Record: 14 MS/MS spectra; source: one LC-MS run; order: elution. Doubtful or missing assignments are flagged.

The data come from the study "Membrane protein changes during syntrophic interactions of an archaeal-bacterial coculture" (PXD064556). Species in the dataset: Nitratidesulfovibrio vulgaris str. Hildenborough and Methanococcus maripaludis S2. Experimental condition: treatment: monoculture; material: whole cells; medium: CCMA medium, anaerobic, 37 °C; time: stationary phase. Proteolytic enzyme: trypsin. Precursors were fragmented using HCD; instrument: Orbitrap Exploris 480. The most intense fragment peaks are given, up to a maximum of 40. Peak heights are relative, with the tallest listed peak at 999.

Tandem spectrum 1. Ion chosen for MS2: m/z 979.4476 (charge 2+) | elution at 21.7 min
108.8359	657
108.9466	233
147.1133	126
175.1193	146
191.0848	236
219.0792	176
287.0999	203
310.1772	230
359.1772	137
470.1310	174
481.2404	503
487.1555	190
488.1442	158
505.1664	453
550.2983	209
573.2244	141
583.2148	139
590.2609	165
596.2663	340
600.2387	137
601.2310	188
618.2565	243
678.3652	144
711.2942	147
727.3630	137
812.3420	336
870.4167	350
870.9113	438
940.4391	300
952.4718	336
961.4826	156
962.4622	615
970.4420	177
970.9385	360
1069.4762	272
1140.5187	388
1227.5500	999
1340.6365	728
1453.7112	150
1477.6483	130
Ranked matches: {"SMGNDILSAEKTDDGNYK": "very strong"}
Modified residues: none | Explained intensity: 73% | Measured neutral mass: 1956.881 Da
Fragment matches: 147.1133: y1, 191.0848: a2, 219.0792: b2, 287.0999: GND internal, 310.1772: y2, 481.2404: y4, 487.1555: b5-H2O, 488.1442: b5-NH3, 505.1664: b5, 590.2609: a6, 596.2663: y5, 600.2387: b6-H2O, 601.2310: b6-NH3, 618.2565: b6, 711.2942: y6, 727.3630: y13^2+, 812.3420: y7, 870.4167: y16^2+, 870.9113: y16^2+ M+1, 940.4391: y8, 970.4420: prec-H2O^2+, 970.9385: prec-NH3^2+, 1069.4762: y9, 1140.5187: y10, 1227.5500: y11, 1340.6365: y12, 1453.7112: y13, 1477.6483: b14

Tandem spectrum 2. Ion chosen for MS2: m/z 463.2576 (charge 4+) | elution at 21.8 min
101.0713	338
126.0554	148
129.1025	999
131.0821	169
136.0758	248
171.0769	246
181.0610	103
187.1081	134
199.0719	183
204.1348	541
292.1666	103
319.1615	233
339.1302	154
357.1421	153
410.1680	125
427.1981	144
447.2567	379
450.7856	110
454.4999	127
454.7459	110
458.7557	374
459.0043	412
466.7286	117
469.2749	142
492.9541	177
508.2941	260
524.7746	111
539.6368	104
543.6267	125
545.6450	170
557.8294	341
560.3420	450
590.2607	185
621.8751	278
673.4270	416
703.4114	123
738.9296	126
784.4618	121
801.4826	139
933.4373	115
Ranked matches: {"QSGTAYKVDVQLLKDGK": "very strong"}
Modified residues: none | Explained intensity: 83% | Measured neutral mass: 1849.001 Da
Fragment matches: 101.0713: a1, 129.1025: y1-H2O, 136.0758: immonium Y, 187.1081: y2-NH3, 199.0719: b2-NH3, 204.1348: y2, 292.1666: YK internal, 319.1615: y3, 357.1421: b4-NH3, 427.1981: b5-H2O, 447.2567: y4, 450.7856: y8^2+, 458.7557: prec-H2O^4+, 459.0043: prec-NH3^4+, 466.7286: b9-H2O^2+, 469.2749: y12^3+, 492.9541: y13^3+, 508.2941: y9^2+, 545.6450: y15^3+, 557.8294: y10^2+, 560.3420: y5, 590.2607: b6-H2O, 621.8751: y11^2+, 673.4270: y6, 703.4114: y12^2+, 738.9296: y13^2+, 784.4618: y7-NH3, 801.4826: y7, 933.4373: b9-NH3

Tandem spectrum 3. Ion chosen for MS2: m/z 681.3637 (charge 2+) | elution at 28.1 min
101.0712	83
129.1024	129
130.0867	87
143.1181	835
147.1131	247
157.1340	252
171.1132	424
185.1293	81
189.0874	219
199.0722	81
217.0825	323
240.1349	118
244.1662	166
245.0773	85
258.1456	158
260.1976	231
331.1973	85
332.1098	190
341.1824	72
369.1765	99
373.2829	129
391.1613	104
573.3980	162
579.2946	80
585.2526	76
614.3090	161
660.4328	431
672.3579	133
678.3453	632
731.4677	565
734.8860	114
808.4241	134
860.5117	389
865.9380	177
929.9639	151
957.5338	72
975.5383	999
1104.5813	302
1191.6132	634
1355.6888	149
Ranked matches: {"GLSEDEASSLIIK": "very strong"}
Modified residues: none | Explained intensity: 74% | Measured neutral mass: 1360.713 Da
Fragment matches: 129.1024: y1-H2O, 130.0867: y1-NH3, 143.1181: a2, 147.1131: y1, 171.1132: b2, 189.0874: SE-CO internal, 199.0722: SE-H2O internal, 217.0825: SE internal, 240.1349: b3-H2O, 245.0773: ED internal, 258.1456: b3, 260.1976: y2, 332.1098: SED internal, 369.1765: b4-H2O, 373.2829: y3, 573.3980: y5, 660.4328: y6, 672.3579: prec-H2O^2+, 731.4677: y7, 860.5117: y8, 957.5338: y9-H2O, 975.5383: y9, 1104.5813: y10, 1191.6132: y11

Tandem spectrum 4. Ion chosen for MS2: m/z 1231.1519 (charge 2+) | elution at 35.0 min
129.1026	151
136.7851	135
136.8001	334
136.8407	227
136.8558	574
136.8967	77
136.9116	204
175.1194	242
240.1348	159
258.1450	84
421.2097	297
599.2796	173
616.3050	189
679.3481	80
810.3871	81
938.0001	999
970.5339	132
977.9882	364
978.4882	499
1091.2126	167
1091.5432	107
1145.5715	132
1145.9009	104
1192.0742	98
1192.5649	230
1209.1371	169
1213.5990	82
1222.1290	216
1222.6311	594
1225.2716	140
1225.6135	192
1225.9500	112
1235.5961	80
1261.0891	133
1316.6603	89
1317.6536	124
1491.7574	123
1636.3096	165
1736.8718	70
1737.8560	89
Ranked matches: {"ATVSIDIGGRPFVVGNYVPNTER": "weak"}
Measured neutral mass: 2460.289 Da
Fragment matches: 175.1194: y1, 599.2796: y5-NH3, 616.3050: y5, 938.0001: y17^2+, 970.5339: b10, 1222.6311: prec-NH3^2+, 1491.7574: y13

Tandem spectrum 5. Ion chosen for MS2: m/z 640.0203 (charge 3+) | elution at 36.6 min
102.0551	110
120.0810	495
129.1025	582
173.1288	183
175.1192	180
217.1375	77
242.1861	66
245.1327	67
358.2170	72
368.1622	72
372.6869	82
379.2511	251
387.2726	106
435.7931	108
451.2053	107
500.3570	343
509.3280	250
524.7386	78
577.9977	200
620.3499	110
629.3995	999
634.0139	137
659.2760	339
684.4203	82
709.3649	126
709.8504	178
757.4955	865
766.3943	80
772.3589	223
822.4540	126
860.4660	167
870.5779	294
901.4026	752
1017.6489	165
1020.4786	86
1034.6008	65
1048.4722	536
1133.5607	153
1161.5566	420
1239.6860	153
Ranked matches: {"GENRSDIEFLKELIVR": "very strong"}
Modified residues: none | Explained intensity: 79% | Measured neutral mass: 1917.039 Da
Fragment matches: 102.0551: immonium E, 120.0810: immonium F, 175.1192: y1, 242.1861: LK internal, 379.2511: y6^2+, 387.2726: y3, 435.7931: y7^2+, 451.2053: b8^2+, 500.3570: y4, 509.3280: y8^2+, 524.7386: b9^2+, 577.9977: y14^3+, 629.3995: y5, 634.0139: prec-H2O^3+, 659.2760: b6, 709.8504: b12^2+, 757.4955: y6, 766.3943: b13^2+, 772.3589: b7, 870.5779: y7, 901.4026: b8, 1017.6489: y8, 1020.4786: a9, 1048.4722: b9, 1133.5607: a10, 1161.5566: b10

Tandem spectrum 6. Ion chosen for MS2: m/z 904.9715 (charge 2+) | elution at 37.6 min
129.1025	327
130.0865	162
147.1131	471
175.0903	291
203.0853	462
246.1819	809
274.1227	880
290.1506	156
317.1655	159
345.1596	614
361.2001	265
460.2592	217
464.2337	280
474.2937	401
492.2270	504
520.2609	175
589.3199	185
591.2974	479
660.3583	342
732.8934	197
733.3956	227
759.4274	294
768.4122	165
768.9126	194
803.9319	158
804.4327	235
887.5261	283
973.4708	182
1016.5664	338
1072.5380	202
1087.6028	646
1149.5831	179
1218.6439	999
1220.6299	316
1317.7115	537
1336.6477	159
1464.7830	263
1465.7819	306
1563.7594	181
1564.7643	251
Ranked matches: {"AMAAFVMAEKVADIDVK": "very strong"}
Modified residues: none | Explained intensity: 91% | Measured neutral mass: 1807.928 Da
Fragment matches: 129.1025: y1-H2O, 130.0865: y1-NH3, 147.1131: y1, 175.0903: a2, 203.0853: b2, 246.1819: y2, 274.1227: b3, 290.1506: AAF internal, 317.1655: a4, 345.1596: b4, 464.2337: a5, 474.2937: y4, 492.2270: b5, 589.3199: y5, 591.2974: b6, 660.3583: y6, 732.8934: y13^2+, 733.3956: y13^2+ M+1, 759.4274: y7, 768.4122: y14^2+, 768.9126: y14^2+ M+1, 803.9319: y15^2+, 804.4327: y15^2+ M+1, 887.5261: y8, 1016.5664: y9, 1087.6028: y10, 1149.5831: b11, 1218.6439: y11, 1220.6299: b12, 1317.7115: y12, 1464.7830: y13, 1465.7819: y13 M+1, 1563.7594: b15, 1564.7643: b15 M+1

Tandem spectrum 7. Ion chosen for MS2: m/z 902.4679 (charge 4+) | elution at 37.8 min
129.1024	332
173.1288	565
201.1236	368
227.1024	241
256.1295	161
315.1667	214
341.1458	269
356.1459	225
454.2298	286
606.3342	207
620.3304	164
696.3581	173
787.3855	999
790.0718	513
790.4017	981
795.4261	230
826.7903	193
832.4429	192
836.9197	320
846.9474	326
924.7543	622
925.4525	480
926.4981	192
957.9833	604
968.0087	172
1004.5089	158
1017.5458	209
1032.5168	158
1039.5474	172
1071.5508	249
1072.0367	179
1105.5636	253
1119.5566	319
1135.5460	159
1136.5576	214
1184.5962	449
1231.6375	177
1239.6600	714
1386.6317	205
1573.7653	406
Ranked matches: {"SINPEKKAEEIPENIIEVPEEVSEAAEKVEEK": "strong"}
Modified residues: none | Explained intensity: 72% | Measured neutral mass: 3605.842 Da
Fragment matches: 129.1024: y1-H2O, 173.1288: a2, 201.1236: b2, 227.1024: PE internal, 315.1667: b3, 341.1458: NPE internal, 356.1459: PEE internal, 454.2298: INPE internal, 620.3304: b11^2+, 696.3581: PENIIE internal, 787.3855: y14^2+, 790.0718: y21^3+, 790.4017: b14^2+, 832.4429: y7, 836.9197: y15^2+, 846.9474: b15^2+, 957.9833: y17^2+, 968.0087: b17^2+, 1017.5458: b18^2+, 1032.5168: y9, 1071.5508: y19^2+, 1119.5566: y10, 1184.5962: y21^2+, 1239.6600: b11, 1573.7653: y14

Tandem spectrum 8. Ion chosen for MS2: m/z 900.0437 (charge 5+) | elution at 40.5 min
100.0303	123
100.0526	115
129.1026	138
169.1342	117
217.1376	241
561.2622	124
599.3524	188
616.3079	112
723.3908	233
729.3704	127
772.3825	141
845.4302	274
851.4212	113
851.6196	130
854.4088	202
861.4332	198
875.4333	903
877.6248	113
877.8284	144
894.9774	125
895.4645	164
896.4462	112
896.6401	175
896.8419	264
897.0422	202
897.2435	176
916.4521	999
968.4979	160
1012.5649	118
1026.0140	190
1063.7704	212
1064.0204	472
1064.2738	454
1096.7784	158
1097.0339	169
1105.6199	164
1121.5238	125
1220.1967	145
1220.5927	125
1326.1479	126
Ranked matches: {"IMGHRQPGEDYKTVHPPLEEMDFVEDYARDLVEPLNGAK": "strong"}
Modified residues: none | Explained intensity: 62% | Measured neutral mass: 4495.182 Da
Fragment matches: 129.1026: y1-H2O, 217.1376: a2, 561.2622: b10^2+, 599.3524: y6, 616.3079: b16^3+, 723.3908: y13^2+, 729.3704: b19^3+, 772.3825: b20^3+, 845.4302: y15^2+, 854.4088: b22^3+, 875.4333: b15^2+, 894.9774: y16^2+, 896.4462: prec-H2O^5+, 896.6401: prec-NH3^5+, 896.8419: prec-NH3^5+ M+1, 897.0422: prec-NH3^5+ M+2, 897.2435: prec-NH3^5+ M+3, 916.4521: y24^3+, 968.4979: y17^2+, 1026.0140: y18^2+, 1121.5238: b10, 1220.5927: y21^2+

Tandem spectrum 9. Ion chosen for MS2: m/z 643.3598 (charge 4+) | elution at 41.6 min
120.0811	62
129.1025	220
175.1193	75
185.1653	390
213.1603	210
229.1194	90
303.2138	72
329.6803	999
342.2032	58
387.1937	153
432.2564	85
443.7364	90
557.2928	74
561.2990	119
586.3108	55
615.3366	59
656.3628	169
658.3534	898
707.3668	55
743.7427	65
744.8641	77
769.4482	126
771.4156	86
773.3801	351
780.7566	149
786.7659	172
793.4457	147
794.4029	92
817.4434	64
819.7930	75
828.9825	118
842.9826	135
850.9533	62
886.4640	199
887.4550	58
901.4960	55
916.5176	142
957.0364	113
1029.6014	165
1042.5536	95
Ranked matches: {"IVEAKDIFLKELEGVIDPEEKR": "very strong"}
Modified residues: none | Explained intensity: 83% | Measured neutral mass: 2569.410 Da
Fragment matches: 120.0811: immonium F, 175.1193: y1, 185.1653: a2, 213.1603: b2, 229.1194: VE internal, 303.2138: y2, 329.6803: y5^2+, 342.2032: b3, 387.1937: y6^2+, 432.2564: y3, 443.7364: y7^2+, 561.2990: y4, 656.3628: b6, 658.3534: y5, 707.3668: y12^2+, 743.7427: y19^3+, 769.4482: b7, 771.4156: y13^2+, 773.3801: y6, 786.7659: y20^3+, 793.4457: b14^2+, 842.9826: b15^2+, 886.4640: y7, 901.4960: y15^2+, 916.5176: b8, 957.0364: b17^2+, 1029.6014: b9, 1042.5536: y9

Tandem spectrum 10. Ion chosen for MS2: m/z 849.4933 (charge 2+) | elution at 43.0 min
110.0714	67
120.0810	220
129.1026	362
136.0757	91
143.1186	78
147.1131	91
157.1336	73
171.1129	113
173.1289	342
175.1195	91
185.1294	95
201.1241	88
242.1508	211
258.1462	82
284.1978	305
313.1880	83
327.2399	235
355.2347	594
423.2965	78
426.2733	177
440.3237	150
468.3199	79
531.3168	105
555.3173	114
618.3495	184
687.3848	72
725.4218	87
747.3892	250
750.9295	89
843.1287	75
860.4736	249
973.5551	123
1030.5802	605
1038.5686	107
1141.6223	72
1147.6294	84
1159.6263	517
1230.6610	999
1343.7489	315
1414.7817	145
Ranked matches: {"IGLAIAEGLIESGVEVK": "very strong"}
Modified residues: none | Explained intensity: 76% | Measured neutral mass: 1696.972 Da
Fragment matches: 129.1026: y1-H2O, 143.1186: a2, 147.1131: y1, 157.1336: LA-CO internal, 171.1129: b2, 185.1294: LA internal, 242.1508: GLA internal, 284.1978: b3, 327.2399: a4, 355.2347: b4, 440.3237: a5, 468.3199: b5, 531.3168: y5, 618.3495: y6, 725.4218: b8, 747.3892: y7, 860.4736: y8, 973.5551: y9, 1030.5802: y10, 1141.6223: y11-H2O, 1159.6263: y11, 1230.6610: y12, 1343.7489: y13, 1414.7817: y14

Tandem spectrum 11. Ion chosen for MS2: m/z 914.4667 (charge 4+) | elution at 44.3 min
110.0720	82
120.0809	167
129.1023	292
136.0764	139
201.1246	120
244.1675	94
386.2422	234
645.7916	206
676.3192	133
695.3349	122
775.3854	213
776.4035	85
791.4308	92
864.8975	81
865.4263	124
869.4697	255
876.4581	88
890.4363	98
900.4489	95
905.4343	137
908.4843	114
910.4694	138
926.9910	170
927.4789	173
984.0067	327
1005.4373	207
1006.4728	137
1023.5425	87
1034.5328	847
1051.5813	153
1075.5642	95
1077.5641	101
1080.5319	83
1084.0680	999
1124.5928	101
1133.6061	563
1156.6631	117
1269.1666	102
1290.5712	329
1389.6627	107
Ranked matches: {"GMDKMLVDDLGDVVVTNDGVTILREMSVEHPAAK": "strong"}
Modified residues: none | Explained intensity: 73% | Measured neutral mass: 3653.838 Da
Fragment matches: 110.0720: immonium H, 129.1023: y1-H2O, 201.1246: y2-NH3, 386.2422: y4, 645.7916: b12^2+, 676.3192: b6, 695.3349: b13^2+, 775.3854: b7, 791.4308: y14^2+, 869.4697: y16^2+, 926.9910: y17^2+, 984.0067: y18^2+, 1005.4373: b9, 1034.5328: y19^2+, 1075.5642: y20-NH3^2+, 1080.5319: y10-H2O, 1084.0680: y20^2+, 1124.5928: y21-H2O^2+, 1133.6061: y21^2+, 1269.1666: y24^2+, 1290.5712: b12, 1389.6627: b13

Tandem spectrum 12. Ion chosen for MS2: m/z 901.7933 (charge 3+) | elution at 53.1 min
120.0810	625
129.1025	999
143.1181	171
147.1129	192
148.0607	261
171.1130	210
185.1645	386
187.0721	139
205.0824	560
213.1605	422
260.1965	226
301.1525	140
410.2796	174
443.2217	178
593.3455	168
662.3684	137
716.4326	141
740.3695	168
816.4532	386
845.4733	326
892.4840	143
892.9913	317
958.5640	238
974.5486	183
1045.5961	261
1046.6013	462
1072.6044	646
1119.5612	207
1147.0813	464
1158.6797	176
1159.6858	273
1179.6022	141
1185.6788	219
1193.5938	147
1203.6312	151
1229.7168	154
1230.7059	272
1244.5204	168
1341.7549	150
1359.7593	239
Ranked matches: {"VLIDKFELGGISSVEEDMKM(+15.99)FLGE via the M+1 peak": "strong"}
Modified residues: oxidation on M20 | Explained intensity: 49% | Measured neutral mass: 2702.358 Da (M+1 peak)
Fragment matches: 120.0810: immonium F, 143.1181: LG-CO internal, 148.0607: y1, 171.1130: LG internal, 185.1645: a2, 187.0721: y2-H2O, 205.0824: y2, 213.1605: b2, 593.3455: b11^2+, 716.4326: b6, 740.3695: y6, 845.4733: b7, 958.5640: b8, 1072.6044: b10, 1119.5612: b20^2+, 1185.6788: b11, 1244.5204: y10, 1341.7549: b13-H2O, 1359.7593: b13

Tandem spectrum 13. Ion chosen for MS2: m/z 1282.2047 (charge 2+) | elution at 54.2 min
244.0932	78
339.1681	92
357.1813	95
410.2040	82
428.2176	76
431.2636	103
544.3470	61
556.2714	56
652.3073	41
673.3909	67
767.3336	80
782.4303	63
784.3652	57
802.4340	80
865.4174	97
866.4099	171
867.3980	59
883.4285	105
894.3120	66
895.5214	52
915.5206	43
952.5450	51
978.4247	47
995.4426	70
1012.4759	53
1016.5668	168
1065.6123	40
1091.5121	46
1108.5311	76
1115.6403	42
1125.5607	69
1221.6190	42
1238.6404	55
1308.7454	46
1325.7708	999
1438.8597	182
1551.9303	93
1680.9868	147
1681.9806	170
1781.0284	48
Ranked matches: {"ENLAQNNVELIPLVTIEELGLNK": "very strong"}
Modified residues: none | Explained intensity: 88% | Measured neutral mass: 2562.395 Da
Fragment matches: 244.0932: b2, 339.1681: b3-H2O, 357.1813: b3, 410.2040: b4-H2O, 428.2176: b4, 431.2636: y4, 544.3470: y5, 556.2714: b5, 652.3073: b6-H2O, 673.3909: y6, 767.3336: b7-NH3, 784.3652: b7, 802.4340: y7, 865.4174: b8-H2O, 866.4099: b8-NH3, 883.4285: b8, 915.5206: y8, 995.4426: b9-NH3, 1012.4759: b9, 1016.5668: y9, 1108.5311: b10-NH3, 1115.6403: y10, 1125.5607: b10, 1221.6190: b11-NH3, 1238.6404: b11, 1308.7454: y12-NH3, 1325.7708: y12, 1438.8597: y13, 1551.9303: y14, 1680.9868: y15, 1681.9806: y15 M+1

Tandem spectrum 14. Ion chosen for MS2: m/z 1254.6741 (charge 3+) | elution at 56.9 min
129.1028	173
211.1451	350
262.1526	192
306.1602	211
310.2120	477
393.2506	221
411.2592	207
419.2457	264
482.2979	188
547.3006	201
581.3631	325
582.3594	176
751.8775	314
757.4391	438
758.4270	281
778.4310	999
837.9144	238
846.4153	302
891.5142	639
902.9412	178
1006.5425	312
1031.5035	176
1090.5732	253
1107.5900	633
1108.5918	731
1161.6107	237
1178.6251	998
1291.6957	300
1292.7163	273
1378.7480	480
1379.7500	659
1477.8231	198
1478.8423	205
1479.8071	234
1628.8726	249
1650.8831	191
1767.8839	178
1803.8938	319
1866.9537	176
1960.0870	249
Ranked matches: {"MIDTDVDKIVTAEAMGIPIVTAVSIATDIPYVIMR": "strong"}
Modified residues: none | Explained intensity: 64% | Measured neutral mass: 3761.000 Da
Fragment matches: 211.1451: IP internal, 306.1602: y2, 310.2120: PIV internal, 411.2592: PIVT internal, 419.2457: y3, 482.2979: PIVTA internal, 751.8775: b14^2+, 778.4310: y6, 891.5142: y7, 1006.5425: y8, 1031.5035: b9, 1090.5732: y9-NH3, 1107.5900: y9, 1108.5918: y9 M+1, 1161.6107: y10-NH3, 1178.6251: y10, 1378.7480: y12, 1379.7500: y12 M+1, 1477.8231: y13, 1803.8938: b17